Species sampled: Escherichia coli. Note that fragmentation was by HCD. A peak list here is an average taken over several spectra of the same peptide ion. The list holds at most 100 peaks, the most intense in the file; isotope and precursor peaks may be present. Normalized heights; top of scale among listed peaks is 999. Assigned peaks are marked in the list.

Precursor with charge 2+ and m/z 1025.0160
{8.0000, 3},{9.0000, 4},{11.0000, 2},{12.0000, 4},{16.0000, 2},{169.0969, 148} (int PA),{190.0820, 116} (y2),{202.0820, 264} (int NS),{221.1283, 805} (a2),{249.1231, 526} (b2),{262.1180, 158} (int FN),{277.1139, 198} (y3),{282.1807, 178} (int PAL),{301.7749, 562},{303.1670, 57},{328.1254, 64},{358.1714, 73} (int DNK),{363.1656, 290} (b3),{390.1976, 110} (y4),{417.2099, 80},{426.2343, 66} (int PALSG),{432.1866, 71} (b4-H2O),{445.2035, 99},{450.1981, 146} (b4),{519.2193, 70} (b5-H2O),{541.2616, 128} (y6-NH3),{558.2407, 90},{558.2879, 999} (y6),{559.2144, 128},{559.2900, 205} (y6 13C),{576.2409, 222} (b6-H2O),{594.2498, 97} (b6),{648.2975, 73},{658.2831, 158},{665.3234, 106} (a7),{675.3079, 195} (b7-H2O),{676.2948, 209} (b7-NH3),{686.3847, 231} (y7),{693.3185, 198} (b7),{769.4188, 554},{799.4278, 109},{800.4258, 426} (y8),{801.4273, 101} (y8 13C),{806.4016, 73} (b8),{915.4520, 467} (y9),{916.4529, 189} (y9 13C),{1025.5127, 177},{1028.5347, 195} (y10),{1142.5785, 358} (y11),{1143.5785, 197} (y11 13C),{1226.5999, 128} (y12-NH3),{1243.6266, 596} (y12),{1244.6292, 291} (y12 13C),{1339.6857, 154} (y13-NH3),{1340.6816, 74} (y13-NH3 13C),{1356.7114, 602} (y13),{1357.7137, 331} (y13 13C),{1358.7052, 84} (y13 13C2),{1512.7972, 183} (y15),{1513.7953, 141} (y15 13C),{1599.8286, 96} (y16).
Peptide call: TFNSSGVLTNIDNKPALSGN (99%)
Chemical formula: C87H141N25O32; Calculated monoisotopic mass: 2048.0174 Da; Share of listed intensity explained: 83%; Taxon: Escherichia coli; Residues the ladder does not order: T1-F2, P15-A16, G19-N20